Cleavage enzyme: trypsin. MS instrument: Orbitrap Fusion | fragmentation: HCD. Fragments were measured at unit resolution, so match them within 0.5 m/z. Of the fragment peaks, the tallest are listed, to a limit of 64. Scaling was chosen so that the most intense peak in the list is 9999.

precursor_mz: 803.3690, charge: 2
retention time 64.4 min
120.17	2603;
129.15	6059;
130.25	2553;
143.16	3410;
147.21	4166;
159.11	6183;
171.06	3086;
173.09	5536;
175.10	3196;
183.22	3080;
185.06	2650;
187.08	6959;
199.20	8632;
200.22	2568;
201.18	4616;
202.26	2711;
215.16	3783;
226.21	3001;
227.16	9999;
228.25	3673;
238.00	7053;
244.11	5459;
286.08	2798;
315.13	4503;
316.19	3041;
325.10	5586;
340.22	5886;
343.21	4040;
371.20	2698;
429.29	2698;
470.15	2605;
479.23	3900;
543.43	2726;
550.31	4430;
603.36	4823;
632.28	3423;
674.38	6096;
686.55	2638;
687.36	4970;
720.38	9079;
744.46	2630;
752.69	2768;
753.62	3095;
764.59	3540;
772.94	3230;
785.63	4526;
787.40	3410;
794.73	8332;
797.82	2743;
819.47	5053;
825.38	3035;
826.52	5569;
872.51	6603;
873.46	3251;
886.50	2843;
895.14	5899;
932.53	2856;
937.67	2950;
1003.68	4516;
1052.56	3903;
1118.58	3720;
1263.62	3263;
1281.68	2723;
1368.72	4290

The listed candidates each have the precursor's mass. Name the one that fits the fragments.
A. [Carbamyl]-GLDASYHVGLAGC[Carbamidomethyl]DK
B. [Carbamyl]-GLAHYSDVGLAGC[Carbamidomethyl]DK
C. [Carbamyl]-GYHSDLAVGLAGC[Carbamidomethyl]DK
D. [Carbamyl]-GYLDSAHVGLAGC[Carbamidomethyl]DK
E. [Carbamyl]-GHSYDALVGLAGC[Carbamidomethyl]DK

Pick E, [Carbamyl]-GHSYDALVGLAGC[Carbamidomethyl]DK.

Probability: 85%
What each peak is:
  129.15 y1-H2O+
  147.21 y1+
  238.00 b2+
  325.10 b3+
  470.15 b4-H2O+
  479.23 y4+
  550.31 y5+
  603.36 b5+
  674.38 b6+
  720.38 y7+
  744.46 y14-H2O++
  753.62 y14++
  787.40 b7+
  794.73 precursor-H2O++
  819.47 y8+
  886.50 b8+
  932.53 y9+
  1003.68 y10+
  1118.58 y11+
  1281.68 y12+
  1368.72 y13+